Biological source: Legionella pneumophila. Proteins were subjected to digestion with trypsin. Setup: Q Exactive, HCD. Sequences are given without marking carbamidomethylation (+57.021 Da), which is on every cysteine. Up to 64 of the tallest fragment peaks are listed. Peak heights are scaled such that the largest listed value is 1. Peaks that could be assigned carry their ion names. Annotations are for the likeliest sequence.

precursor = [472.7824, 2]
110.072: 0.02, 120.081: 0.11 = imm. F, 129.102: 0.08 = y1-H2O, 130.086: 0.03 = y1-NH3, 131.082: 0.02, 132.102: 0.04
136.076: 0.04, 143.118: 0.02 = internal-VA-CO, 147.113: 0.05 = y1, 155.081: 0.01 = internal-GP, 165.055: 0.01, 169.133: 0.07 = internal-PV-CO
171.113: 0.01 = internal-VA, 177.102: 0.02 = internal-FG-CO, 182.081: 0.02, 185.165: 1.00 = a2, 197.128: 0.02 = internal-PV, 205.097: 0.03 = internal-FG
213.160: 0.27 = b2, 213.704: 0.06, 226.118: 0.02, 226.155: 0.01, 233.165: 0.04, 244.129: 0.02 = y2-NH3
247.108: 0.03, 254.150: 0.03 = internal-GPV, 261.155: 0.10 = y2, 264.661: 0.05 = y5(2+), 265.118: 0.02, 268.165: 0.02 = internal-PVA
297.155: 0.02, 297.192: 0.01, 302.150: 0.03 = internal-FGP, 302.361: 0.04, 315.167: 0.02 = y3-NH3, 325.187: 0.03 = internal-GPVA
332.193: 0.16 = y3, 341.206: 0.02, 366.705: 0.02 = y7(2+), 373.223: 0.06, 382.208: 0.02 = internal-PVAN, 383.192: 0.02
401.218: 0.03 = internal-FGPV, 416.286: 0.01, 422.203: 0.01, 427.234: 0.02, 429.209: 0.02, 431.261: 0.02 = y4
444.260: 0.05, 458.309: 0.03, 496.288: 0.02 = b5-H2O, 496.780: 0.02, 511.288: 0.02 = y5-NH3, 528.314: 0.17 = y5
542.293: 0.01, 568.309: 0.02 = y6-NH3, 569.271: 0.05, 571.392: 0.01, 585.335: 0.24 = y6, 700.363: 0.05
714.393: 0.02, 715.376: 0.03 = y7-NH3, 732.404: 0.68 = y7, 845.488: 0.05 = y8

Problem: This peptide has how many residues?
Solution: 9 residues long.

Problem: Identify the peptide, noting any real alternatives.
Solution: VIFGPVANK, confident, 99%

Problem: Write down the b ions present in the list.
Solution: b2.